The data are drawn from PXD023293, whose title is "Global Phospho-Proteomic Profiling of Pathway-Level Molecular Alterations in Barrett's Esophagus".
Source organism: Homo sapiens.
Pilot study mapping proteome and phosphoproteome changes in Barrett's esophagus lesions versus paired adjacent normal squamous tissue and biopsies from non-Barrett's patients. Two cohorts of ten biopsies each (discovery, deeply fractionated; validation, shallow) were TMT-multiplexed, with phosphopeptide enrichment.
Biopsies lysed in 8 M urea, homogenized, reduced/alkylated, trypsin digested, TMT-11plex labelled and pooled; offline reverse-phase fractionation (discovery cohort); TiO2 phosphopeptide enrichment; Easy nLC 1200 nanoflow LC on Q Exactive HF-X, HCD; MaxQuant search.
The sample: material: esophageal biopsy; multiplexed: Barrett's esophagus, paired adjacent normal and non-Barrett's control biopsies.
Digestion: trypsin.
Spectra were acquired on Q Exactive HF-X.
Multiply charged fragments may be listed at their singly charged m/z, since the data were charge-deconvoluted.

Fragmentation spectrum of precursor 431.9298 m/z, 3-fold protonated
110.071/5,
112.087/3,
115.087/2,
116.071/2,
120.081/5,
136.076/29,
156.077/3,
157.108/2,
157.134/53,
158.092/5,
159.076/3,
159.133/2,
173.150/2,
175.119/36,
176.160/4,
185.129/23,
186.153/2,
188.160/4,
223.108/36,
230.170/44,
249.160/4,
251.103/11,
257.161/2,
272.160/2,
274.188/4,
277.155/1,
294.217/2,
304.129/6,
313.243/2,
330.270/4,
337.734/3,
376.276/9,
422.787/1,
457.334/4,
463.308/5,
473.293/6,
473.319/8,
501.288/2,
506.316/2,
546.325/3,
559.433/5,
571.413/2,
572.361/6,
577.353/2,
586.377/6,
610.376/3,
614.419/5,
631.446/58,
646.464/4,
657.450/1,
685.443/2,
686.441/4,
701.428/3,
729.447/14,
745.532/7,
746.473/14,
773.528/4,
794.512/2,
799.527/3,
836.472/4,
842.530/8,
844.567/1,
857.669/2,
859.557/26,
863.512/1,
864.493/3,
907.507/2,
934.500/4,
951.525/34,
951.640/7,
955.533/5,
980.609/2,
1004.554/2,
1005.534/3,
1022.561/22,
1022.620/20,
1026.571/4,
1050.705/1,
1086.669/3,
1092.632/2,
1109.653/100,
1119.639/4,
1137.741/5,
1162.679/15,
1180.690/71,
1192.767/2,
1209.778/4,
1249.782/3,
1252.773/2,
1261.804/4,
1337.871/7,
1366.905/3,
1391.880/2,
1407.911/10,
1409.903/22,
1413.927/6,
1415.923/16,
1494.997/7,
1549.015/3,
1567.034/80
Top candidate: LASYLDK(+229.16)VR [99%]
PTMs: a TMT 6/10/11-plex tag on K7
Monoisotopic mass: 1292.7655 Da
Mass error: +1.6 ppm
Matched intensity: 61%
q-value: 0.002
Measured neutral mass: 1292.768 Da
Marked peaks:
112.087 Imm-R-NH3
136.076 Imm-Y
157.108 y1-H2O
157.134 a2
158.092 y1-NH3
159.076 AS internal
175.119 y1
185.129 b2
223.108 SY-CO internal
230.170 tag ion
249.160 YL-CO internal
251.103 SY internal
257.161 y2-NH3
272.160 b3
274.188 y2
277.155 YL internal
457.334 K(+229.16)V internal
473.293 DK(+229.16) internal
546.325 y7-H2O 2+
572.361 DK(+229.16)V internal
586.377 LDK(+229.16) internal
614.419 y3-NH3
631.446 y3
685.443 LDK(+229.16)V internal
729.447 y4-NH3
746.473 y4
842.530 y5-NH3
859.557 y5
1022.620 y6
1092.632 y7-NH3
1109.653 y7
1162.679 y8-H2O
1180.690 y8